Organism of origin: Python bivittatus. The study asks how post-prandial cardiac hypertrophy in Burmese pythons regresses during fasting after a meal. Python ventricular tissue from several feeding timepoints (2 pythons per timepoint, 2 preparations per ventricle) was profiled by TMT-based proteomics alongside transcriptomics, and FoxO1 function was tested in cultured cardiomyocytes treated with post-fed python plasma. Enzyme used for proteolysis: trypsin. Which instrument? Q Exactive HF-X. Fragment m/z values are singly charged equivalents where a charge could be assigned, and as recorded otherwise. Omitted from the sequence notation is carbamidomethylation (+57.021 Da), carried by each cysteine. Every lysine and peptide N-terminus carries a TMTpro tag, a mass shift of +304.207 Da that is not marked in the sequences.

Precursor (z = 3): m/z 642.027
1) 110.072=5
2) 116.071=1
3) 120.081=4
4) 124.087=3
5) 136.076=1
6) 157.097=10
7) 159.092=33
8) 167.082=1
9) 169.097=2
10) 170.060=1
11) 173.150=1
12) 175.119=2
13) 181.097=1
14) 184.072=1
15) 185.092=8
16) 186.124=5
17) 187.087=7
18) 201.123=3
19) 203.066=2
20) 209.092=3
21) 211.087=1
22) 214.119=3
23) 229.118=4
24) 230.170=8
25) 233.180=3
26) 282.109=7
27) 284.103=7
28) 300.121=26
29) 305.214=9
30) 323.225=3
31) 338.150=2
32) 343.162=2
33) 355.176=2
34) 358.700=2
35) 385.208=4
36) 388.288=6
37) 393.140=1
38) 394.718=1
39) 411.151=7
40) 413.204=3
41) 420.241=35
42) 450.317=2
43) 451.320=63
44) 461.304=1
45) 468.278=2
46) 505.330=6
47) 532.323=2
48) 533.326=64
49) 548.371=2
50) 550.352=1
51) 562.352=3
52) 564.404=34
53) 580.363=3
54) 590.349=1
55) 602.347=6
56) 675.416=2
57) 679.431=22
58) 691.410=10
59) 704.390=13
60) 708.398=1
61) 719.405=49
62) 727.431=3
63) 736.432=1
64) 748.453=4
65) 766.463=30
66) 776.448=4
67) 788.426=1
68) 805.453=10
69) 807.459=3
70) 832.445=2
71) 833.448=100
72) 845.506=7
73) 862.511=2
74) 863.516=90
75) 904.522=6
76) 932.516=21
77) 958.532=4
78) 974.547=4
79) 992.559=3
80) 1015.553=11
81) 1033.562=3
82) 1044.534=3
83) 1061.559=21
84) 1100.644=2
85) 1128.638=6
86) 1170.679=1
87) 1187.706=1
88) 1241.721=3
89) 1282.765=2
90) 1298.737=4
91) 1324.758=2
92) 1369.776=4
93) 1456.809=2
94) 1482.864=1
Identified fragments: 451.320 = y(1) +K, 564.404 = y(2) +L, 679.431 = y(3) +D, 766.463 = y(4) +S, 863.516 = y(5) +P, 992.559 = y(6) +E, 420.241 = b(1) +D, 533.326 = b(2) +I, 719.405 = b(3) +W, 833.448 = b(4) +N, 932.516 = b(5) +V, 1061.559 = b(6) +E, 748.453 = y(4)-18, 845.506 = y(5)-18, 974.547 = y(6)-18, 1044.534 = b(6)-17, 505.330 = a(2), 691.410 = a(3), 805.453 = a(4), 904.522 = a(5), 1033.562 = a(6), 157.097 = PS-28 internal, 167.082 = PS-18 internal, 185.092 = PS internal, 186.124 = NV-28 internal, 201.123 = VE-28 internal, 203.066 = SD internal, 214.119 = NV internal, 229.118 = VE internal, 282.109 = PSD-18 internal, 300.121 = PSD internal, 343.162 = NVE internal, 413.204 = VEPS internal, 159.092 = imm W, 305.214 = cleaved tag
Best candidate: DIWNVEPSDLK
Est. probability: 99%
Calculated monoisotopic mass: 1923.0599 Da
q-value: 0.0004
Neutral mass: 1923.059 Da